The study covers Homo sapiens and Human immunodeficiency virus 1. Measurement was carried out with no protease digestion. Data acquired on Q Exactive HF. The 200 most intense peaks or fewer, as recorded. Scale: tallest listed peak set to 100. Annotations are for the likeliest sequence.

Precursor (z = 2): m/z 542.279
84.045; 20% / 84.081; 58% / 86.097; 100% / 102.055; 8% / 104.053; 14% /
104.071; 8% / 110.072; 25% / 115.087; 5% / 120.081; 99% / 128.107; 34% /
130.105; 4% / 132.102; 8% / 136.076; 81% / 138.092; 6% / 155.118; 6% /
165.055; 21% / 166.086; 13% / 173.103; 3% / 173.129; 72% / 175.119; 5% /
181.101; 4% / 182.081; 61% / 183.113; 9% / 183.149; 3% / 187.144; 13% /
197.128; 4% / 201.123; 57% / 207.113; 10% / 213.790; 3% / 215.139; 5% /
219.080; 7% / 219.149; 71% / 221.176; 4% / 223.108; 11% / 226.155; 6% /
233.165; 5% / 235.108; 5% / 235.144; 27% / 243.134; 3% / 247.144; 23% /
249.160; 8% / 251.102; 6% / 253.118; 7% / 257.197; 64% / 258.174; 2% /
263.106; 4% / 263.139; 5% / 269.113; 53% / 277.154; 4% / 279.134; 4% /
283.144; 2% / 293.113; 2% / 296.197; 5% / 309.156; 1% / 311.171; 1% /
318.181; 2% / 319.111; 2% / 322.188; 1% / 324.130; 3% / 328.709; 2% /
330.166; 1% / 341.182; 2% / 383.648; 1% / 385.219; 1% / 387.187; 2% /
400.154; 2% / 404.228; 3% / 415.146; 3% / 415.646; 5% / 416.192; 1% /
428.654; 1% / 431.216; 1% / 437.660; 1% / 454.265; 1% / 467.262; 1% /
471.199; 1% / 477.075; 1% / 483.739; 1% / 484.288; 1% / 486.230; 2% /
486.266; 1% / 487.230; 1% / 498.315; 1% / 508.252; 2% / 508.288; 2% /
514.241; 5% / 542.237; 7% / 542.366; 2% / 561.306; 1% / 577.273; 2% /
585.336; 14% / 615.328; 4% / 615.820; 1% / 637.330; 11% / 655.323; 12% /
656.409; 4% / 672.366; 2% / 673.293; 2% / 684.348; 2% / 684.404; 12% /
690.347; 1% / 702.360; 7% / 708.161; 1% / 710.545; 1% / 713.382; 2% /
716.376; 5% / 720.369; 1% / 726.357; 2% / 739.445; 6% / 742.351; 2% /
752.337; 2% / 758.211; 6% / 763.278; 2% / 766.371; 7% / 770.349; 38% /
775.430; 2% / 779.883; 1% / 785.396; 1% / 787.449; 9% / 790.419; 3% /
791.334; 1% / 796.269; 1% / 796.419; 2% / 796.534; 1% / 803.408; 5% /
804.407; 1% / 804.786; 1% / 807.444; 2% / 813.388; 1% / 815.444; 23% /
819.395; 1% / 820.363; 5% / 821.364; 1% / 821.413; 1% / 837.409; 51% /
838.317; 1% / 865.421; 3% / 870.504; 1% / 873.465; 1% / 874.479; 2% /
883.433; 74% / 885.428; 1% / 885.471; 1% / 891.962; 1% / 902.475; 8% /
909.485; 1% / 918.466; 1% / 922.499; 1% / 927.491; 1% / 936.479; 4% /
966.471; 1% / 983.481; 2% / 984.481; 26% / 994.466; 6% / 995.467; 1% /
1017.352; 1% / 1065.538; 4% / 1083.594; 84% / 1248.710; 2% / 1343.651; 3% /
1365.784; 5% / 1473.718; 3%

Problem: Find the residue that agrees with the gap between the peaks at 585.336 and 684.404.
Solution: The separation is 99.068, consistent with valine (V) at residue mass 99.068.

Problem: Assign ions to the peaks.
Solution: {"182.08": "y1", "269.11": "y2", "400.15": "y3", "655.32": "y5", "770.35": "y6", "883.43": "y7", "984.48": "y8", "201.12": "b2", "585.34": "b5", "684.40": "b6", "815.44": "b7", "902.48": "b8", "251.10": "y2-H2O", "752.34": "y6-H2O", "865.42": "y7-H2O", "966.47": "y8-H2O", "483.74": "y8-H2O++", "183.11": "b2-H2O", "296.20": "b3-H2O", "173.13": "a2", "656.41": "a6", "787.45": "a7", "874.48": "a8", "187.14": "int(TI-CO)", "197.13": "int(TI-H2O)", "215.14": "int(TI)", "219.08": "int(MS)", "330.17": "int(TID)", "385.22": "int(IDR)", "484.29": "int(IDRV)", "486.27": "int(TIDR)", "86.10": "imm(L/I)", "104.05": "imm(M)", "136.08": "imm(Y)"}

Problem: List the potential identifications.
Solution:
1. VTIDRVMSY, 99%